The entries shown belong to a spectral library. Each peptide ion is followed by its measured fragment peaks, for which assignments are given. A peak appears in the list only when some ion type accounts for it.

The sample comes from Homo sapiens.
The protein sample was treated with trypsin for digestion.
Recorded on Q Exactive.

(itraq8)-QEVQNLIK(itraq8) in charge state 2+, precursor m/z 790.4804
- 305.209 : 33 (tag ion)
- 405.272 : 11 (a(1))
- 433.268 : 72 (b(1))
- 451.315 : 100 (y(1))
- 534.317 : 17 (a(2))
- 562.311 : 75 (b(2))
- 564.400 : 28 (y(2))
- 633.385 : 12 (a(3))
- 661.384 : 35 (b(3))
- 677.487 : 9 (y(3))
- 903.478 : 45 (b(5))
- 988.567 : 9 (a(6))
- 1016.566 : 34 (b(6))
- 1129.655 : 18 (b(7))
- 1147.690 : 9 (y(7))
Confidence: 0.98

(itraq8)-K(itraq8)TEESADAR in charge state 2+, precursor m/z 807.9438
- 112.087 : 3 (Imm-R-NH3)
- 157.108 : 2 (y(1)-H2O)
- 158.092 : 7 (y(1)-NH3)
- 175.119 : 22 (y(1))
- 229.130 : 6 (y(2)-NH3)
- 246.156 : 100 (y(2))
- 519.255 : 8 (y(5))
- 648.295 : 5 (y(6))
- 685.368 : 5 (b(7)++)
- 737.503 : 7 (b(1))
- 878.373 : 8 (y(8))
- 1369.743 : 11 (b(7))
Confidence: 0.99

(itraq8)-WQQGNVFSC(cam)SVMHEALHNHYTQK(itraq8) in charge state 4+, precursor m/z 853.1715
- 101.071 : 10 (Imm-Q)
- 110.072 : 100 (Imm-H)
- 133.043 : 9 (Imm-C(cam))
- 136.076 : 17 (Imm-Y)
- 159.092 : 12 (Imm-W)
- 398.148 : 10 (internal MHE)
- 451.315 : 62 (y(1))
- 463.293 : 16 (a(1))
- 491.288 : 44 (b(1))
- 562.349 : 12 (y(2)-NH3)
- 579.378 : 9 (y(2))
- 619.347 : 39 (b(2))
- 680.420 : 45 (y(3))
- 747.406 : 16 (b(3))
- 841.438 : 11 (y(11)++)
- 843.485 : 22 (y(4))
- 918.470 : 48 (b(5))
- 980.545 : 12 (y(5))
- 1017.539 : 38 (b(6))
- 1094.593 : 9 (y(6))
Confidence: 0.99

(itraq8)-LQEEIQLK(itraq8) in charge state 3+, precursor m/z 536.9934
- 101.071 : 19 (Imm-Q)
- 102.055 : 34 (Imm-E)
- 390.298 : 12 (a(1))
- 418.293 : 73 (b(1))
- 451.314 : 100 (y(1))
- 518.358 : 6 (a(2))
- 546.351 : 48 (b(2))
- 564.399 : 46 (y(2))
- 647.400 : 8 (a(3))
- 675.397 : 53 (b(3))
- 692.457 : 12 (y(3))
- 776.442 : 16 (a(4))
- 804.437 : 72 (b(4))
- 917.522 : 12 (b(5))
Confidence: 0.99